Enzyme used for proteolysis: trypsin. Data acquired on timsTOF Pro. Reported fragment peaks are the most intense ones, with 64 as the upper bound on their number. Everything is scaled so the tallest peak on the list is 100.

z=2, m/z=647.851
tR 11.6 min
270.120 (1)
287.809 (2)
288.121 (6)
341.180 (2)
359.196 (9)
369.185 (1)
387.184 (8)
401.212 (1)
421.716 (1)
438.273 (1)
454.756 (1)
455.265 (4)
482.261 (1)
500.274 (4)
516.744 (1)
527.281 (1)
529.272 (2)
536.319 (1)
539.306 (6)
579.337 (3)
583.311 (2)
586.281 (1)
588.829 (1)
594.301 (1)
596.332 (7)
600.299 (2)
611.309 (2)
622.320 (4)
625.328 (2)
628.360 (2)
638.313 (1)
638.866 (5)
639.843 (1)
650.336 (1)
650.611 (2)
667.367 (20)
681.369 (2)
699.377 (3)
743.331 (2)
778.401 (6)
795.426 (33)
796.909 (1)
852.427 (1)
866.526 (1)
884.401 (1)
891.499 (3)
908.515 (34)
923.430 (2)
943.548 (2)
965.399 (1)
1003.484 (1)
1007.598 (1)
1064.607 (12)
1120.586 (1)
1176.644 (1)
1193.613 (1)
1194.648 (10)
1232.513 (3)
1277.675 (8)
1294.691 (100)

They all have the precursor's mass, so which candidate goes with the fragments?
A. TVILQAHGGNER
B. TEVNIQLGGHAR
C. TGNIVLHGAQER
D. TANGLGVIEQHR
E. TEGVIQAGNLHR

Final answer: E, TEGVIQAGNLHR. The matched b and y ions number 1 for A, 2 for B, 1 for C, 1 for D and 12 for E.

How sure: 0.99
Assignments:
- b3, 288.121
- a4, 359.196
- b4-H2O, 369.185
- b4, 387.184
- y8++, 454.756
- b5-H2O, 482.261
- b5, 500.274
- y4, 539.306
- y5, 596.332
- b6-NH3, 611.309
- y6-NH3, 650.336
- y6, 667.367
- b7-H2O, 681.369
- b7, 699.377
- y7-NH3, 778.401
- y7, 795.426
- b9-H2O, 852.427
- y8-NH3, 891.499
- y8, 908.515
- y9, 1007.598
- y10, 1064.607
- b11, 1120.586
- precursor, 1294.691